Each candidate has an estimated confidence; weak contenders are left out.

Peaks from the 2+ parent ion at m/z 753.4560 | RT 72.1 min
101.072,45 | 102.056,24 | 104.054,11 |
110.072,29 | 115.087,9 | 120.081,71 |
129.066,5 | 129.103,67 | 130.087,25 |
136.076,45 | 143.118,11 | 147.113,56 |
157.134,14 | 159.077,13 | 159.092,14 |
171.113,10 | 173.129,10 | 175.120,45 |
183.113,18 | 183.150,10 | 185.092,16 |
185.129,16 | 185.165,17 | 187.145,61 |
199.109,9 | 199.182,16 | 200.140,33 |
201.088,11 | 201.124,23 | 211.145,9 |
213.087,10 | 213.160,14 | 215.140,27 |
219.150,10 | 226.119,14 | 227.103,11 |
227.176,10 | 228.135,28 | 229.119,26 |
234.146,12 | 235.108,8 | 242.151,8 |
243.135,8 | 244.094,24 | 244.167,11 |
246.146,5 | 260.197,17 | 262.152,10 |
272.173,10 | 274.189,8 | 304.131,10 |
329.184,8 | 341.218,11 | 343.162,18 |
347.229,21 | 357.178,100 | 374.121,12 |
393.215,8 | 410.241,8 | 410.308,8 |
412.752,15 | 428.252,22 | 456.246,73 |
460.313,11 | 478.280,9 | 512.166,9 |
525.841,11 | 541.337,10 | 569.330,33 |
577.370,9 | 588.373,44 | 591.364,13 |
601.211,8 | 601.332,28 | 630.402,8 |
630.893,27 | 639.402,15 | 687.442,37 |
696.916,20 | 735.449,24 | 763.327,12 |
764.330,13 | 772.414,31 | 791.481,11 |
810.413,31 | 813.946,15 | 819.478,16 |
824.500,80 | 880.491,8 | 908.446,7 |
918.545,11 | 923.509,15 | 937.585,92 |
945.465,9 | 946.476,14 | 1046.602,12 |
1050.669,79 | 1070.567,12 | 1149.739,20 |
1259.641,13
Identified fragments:
immonium Q: 101.07
immonium H: 110.07
internal GA: 129.07
y1-H2O: 129.10
y1-NH3: 130.09
y1: 147.11
internal AL-CO: 157.13
internal AL: 185.13
internal VI-CO: 185.17
internal II-CO: 199.18
internal QV-CO: 200.14
a2: 201.12
internal VI: 213.16
internal II: 227.18
internal QV: 228.14
b2: 229.12
internal GAL: 242.15
internal DQ: 244.09
y2: 260.20
a3: 329.18
internal QVI: 341.22
internal DQV: 343.16
y3: 347.23
b3: 357.18
b7 2+: 410.24
y8 2+: 412.75
a4: 428.25
b4: 456.25
y4: 460.31
y10 2+: 525.84
a5: 541.34
b5: 569.33
y6: 588.37
y12-H2O 2+: 630.40
y12-NH3 2+: 630.89
y12 2+: 639.40
y7: 687.44
y13 2+: 696.92
a7: 791.48
b7: 819.48
y8: 824.50
b8: 918.55
y9: 937.59
b10: 1046.60
y10: 1050.67
y11: 1149.74
Match: LDQVIIHVGALSLK
Assignment confidence: 0.99
Modifications: none
Precursor mass error: -0.2 ppm
Share of listed intensity explained: 60%
Neutral mass: 1504.897 Da
Order not fixed by the main ion series: G9-A10

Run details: The sample is from Homo sapiens. Recorded for this sample: material: kidney tissue; method: LC-MS/MS, Q Exactive HF. enzyme=trypsin. The method of fragmentation was HCD.